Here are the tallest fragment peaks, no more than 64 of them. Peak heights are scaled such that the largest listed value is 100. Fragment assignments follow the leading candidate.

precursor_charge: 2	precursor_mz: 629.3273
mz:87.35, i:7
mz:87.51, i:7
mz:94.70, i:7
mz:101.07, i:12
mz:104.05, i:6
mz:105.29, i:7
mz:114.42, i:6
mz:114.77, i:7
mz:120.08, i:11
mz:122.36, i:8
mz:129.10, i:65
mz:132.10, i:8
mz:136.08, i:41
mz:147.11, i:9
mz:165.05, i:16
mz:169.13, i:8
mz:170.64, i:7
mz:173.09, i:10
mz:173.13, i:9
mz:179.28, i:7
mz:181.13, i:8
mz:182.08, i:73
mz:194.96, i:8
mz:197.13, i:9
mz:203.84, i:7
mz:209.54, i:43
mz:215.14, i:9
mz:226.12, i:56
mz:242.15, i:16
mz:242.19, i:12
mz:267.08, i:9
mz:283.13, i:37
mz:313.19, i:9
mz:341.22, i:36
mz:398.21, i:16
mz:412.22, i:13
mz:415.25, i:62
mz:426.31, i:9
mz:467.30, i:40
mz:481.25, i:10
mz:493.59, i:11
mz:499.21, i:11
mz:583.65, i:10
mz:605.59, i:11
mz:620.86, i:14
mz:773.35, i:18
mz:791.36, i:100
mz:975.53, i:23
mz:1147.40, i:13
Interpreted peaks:
- 791.36: y7+
- 182.08: y1+
- 136.08: imm Y
- 467.30: b4+
- 283.13: y2+
- 975.53: b9+
- 773.35: y7-H2O+
- 242.19: b2+
- 101.07: imm Q
Potential peptides:
1) KLPQPPEGQTY (strong)
Formula: C57H88N14O18; Monoisotopic mass: 1256.6401 Da; Matched intensity: 37%; Bonds covered: 4 of 10; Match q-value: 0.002; Neutral mass: 1256.640 Da

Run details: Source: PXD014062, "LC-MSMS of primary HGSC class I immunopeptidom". Derived from Homo sapiens. Conditions of this sample: material: ovarian tumor tissue; clinical group: high-grade serous ovarian carcinoma; extract: MHC class I immunoprecipitated peptides (W6/32). The samples were not digested with a protease. For these measurements the instrument was Q Exactive HF.